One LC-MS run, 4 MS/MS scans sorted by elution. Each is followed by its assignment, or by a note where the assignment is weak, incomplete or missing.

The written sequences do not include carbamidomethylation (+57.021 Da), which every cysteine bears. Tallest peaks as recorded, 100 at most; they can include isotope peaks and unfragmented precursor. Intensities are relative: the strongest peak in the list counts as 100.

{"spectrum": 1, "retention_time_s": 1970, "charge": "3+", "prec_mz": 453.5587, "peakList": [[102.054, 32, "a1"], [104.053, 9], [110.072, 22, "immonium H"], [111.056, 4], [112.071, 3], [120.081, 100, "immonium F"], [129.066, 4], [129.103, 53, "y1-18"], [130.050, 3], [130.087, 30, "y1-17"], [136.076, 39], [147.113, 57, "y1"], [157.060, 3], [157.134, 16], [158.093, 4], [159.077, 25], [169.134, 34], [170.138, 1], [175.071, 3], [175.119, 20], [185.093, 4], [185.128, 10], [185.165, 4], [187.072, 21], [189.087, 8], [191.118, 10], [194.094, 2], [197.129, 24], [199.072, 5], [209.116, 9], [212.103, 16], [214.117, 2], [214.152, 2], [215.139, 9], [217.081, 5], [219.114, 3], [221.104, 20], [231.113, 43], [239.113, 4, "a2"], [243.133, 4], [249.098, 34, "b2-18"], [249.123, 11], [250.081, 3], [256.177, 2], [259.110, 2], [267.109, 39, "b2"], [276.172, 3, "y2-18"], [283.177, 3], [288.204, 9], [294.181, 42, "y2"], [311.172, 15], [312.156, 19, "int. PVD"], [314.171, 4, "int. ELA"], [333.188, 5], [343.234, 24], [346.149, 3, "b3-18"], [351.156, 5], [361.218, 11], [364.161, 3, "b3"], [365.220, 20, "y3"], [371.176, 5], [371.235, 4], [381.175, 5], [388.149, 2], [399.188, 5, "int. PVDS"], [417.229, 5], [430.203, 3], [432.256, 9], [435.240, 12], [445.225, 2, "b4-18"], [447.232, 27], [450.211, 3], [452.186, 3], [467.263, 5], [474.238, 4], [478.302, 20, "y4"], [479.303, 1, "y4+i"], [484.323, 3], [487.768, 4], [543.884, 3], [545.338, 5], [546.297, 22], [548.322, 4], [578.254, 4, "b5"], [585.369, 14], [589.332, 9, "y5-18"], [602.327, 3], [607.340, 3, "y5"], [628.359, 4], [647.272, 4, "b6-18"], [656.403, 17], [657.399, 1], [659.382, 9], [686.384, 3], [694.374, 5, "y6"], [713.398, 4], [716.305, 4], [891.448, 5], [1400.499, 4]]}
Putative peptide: EHPVDSSELAFK 99%
Formula: C60H91N15O21 | Precursor mass error: +2.1 ppm | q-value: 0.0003 | Measured neutral mass: 1357.654 Da
Another precursor seems to contribute: VKPNVYIVNTGR (3+, m/z 453.93): y1 (175.119); y3 (333.188); y4 (447.232); y5 (546.297); y6 (659.382)

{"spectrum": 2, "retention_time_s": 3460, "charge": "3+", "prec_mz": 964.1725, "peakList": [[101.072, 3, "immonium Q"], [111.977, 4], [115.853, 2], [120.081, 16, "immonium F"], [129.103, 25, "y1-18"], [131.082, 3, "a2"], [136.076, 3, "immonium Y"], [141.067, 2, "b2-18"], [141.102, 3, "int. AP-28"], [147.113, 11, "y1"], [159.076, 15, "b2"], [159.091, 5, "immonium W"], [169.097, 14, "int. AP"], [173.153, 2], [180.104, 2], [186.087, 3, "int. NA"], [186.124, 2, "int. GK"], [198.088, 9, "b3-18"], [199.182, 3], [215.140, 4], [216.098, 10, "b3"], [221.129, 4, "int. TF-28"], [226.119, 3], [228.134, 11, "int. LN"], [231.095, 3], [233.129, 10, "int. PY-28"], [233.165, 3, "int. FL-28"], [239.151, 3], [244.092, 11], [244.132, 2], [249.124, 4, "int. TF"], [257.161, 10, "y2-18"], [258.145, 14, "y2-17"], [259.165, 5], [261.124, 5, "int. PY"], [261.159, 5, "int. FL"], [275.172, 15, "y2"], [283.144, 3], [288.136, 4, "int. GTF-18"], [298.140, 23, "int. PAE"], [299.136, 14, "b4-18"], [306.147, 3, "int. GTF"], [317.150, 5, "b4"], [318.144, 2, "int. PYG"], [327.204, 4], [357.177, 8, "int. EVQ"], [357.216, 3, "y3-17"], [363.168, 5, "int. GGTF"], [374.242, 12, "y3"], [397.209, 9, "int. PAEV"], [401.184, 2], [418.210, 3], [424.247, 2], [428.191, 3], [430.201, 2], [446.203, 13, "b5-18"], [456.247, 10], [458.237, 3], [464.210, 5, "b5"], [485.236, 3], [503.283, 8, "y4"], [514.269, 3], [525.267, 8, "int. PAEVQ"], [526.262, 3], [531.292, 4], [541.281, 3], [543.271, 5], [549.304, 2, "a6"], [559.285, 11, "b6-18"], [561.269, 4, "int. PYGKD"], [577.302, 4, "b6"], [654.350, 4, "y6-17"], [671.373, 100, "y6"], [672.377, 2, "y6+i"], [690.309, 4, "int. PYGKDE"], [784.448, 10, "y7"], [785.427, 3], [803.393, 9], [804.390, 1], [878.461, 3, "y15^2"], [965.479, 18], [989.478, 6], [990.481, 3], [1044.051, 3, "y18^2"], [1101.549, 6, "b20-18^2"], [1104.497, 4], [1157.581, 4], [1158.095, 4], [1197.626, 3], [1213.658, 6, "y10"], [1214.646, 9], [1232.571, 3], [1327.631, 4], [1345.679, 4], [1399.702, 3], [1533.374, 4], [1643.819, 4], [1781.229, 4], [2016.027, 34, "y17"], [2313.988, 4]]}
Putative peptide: TGGTFLLNAPYGKDEIWDKIPAEVQK 99%
Formula: C133H204N32O40 | Precursor mass error: +1.5 ppm | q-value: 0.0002 | Measured neutral mass: 2889.496 Da

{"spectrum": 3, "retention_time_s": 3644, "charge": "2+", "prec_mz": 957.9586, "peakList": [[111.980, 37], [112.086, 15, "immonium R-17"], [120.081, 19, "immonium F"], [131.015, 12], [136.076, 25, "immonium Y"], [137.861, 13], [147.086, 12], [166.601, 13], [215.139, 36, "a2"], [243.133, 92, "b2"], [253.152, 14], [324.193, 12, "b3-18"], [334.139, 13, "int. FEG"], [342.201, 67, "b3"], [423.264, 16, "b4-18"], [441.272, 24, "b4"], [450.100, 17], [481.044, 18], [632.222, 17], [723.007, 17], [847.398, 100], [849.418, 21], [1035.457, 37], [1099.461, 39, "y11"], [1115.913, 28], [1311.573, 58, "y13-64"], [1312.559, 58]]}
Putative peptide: ELVVVFEGM[Oxidation]PSYGGMAGR 30%; or ELVVVFEGMPSYGGM[Oxidation]AGR 30%
Measured neutral mass: 1913.903 Da

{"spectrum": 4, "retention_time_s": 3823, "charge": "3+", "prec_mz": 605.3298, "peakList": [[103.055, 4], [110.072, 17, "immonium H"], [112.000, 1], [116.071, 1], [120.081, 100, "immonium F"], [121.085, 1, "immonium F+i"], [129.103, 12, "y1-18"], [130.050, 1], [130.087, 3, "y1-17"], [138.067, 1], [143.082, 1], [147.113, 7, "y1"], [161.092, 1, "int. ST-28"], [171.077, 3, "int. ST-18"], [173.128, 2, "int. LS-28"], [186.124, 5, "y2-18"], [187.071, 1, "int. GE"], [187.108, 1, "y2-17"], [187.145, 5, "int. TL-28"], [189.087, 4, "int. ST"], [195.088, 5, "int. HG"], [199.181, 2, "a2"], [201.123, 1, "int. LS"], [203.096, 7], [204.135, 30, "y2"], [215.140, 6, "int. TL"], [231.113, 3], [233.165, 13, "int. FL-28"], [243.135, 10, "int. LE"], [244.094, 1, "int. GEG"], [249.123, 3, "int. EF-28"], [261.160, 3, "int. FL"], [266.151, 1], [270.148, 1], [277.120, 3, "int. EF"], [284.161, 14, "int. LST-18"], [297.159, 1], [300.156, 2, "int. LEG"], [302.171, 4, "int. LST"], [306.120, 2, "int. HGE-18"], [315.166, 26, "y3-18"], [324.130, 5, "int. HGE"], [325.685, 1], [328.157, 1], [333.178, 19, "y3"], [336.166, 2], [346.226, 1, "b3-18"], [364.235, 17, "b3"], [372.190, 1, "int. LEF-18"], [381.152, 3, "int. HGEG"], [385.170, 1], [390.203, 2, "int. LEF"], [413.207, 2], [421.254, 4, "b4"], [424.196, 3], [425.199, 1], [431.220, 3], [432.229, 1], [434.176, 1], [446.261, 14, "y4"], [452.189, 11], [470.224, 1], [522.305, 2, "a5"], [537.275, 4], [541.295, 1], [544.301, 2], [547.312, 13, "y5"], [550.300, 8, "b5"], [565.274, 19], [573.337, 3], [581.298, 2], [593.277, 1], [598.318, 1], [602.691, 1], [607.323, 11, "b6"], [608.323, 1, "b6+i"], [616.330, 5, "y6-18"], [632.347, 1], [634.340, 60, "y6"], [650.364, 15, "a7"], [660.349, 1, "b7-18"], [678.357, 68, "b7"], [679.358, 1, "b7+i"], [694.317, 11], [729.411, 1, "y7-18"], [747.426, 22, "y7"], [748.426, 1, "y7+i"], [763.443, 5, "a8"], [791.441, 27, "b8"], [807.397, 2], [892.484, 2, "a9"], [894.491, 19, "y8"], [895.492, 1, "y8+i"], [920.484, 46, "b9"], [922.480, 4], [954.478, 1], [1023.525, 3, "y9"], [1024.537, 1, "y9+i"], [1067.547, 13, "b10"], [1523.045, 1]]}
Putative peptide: IIHGEGALEFLSTLEGK 99%
Formula: C82H132N20O26 | Precursor mass error: +3.0 ppm | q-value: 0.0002 | Measured neutral mass: 1812.968 Da

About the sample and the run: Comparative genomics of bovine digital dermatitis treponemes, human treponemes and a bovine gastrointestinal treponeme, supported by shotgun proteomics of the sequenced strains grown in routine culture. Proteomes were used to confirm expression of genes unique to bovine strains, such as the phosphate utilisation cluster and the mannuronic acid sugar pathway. Experimental condition: organism: Treponema pedis; material: cell pellet. Enzyme: trypsin. The mass spectrometer was Q Exactive.